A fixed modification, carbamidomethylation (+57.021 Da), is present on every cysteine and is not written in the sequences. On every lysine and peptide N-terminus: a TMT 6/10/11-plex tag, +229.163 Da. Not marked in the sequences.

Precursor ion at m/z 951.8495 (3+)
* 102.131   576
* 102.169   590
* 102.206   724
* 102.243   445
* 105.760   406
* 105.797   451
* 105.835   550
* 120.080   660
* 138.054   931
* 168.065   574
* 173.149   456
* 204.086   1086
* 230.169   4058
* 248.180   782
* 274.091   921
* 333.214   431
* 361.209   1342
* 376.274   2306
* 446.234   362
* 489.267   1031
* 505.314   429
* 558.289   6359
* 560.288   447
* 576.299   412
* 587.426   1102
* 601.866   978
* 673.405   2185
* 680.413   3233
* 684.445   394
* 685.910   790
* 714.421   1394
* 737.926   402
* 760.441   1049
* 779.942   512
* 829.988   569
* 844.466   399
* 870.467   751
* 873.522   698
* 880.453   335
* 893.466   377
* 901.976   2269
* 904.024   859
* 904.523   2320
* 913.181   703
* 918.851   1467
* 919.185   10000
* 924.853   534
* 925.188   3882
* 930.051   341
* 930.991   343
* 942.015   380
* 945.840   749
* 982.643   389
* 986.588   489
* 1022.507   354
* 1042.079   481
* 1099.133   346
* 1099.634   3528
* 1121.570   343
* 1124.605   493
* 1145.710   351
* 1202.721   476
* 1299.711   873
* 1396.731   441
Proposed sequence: MQS[Phospho]PELTVALDKELSPAEK
Confidence in the match: almost certain
Other candidates: nothing close
Elemental formula: C114[13C]12H213N25[15N]3O41PS; Calculated monoisotopic mass: 2852.5215 Da; Intensity explained: 55%; Backbone bonds with an ion: 13 of 18; Neutral mass: 2852.527 Da; Residues the ladder does not order: P4-E5, T7-V8, A9-L10, K12-E13, P16-A17
Identified fragments:
919.19	p-H3PO4 3+
558.29	b3-H3PO4
230.17	whole tag
1099.63	y16 2+
680.41	y8 2+
376.27	y1
673.41	y4
361.21	b1
760.44	y5
489.27	b2
945.84	p-H2O 3+
873.52	y6
829.99	y11 2+
986.59	y14 2+
1042.08	b15-H3PO4 2+
1396.73	b11-H3PO4
333.21	a1
505.31	y2
737.93	y9 2+
942.02	b13-H3PO4 2+
930.05	y13 2+

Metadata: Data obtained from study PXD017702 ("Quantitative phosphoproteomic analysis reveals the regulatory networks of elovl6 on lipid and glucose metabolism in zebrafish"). The origin of the sample is Danio rerio. The sample: material: liver; extract: IMAC phosphopeptide enrichment; tmt mix: wild type and elovl6 knockout livers. Peptides were generated by digestion with trypsin. Recorded with HCD fragmentation (instrument: Q Exactive Plus).